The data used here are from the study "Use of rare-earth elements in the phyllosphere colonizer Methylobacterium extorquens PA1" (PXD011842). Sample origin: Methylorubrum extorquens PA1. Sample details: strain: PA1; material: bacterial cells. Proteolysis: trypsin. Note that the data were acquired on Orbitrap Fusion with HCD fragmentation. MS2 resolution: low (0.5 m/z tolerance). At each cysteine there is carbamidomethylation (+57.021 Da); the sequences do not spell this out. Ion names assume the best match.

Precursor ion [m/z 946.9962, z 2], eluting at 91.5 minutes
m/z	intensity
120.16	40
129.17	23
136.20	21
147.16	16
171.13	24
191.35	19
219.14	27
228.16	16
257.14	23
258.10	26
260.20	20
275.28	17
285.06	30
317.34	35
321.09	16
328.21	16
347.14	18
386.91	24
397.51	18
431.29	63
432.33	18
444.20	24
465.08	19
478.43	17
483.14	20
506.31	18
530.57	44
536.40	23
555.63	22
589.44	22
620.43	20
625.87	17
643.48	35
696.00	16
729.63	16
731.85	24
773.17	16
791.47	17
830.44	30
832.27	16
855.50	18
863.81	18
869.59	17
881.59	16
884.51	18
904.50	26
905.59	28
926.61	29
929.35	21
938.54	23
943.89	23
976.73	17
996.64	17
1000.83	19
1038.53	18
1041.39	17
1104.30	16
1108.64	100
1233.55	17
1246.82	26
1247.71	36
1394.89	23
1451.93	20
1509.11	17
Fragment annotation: y1 (147.16), y2 (260.20), y3 (317.34), y4 (431.29), y5 (530.57), y6 (643.48), y8 (904.50), y11 (1246.82), b2 (171.13), b3 (258.10), y1-H2O (129.17), b6-NH3 (483.14), b12-NH3 (1233.55), Imm-F (120.16), y4 isotope (432.33)
Possible sequences: {"LGSQGGFDNLNFIVNGLK": 0.99}
Calculated mass: 1891.9792 Da
Backbone bonds with an ion: 10 of 17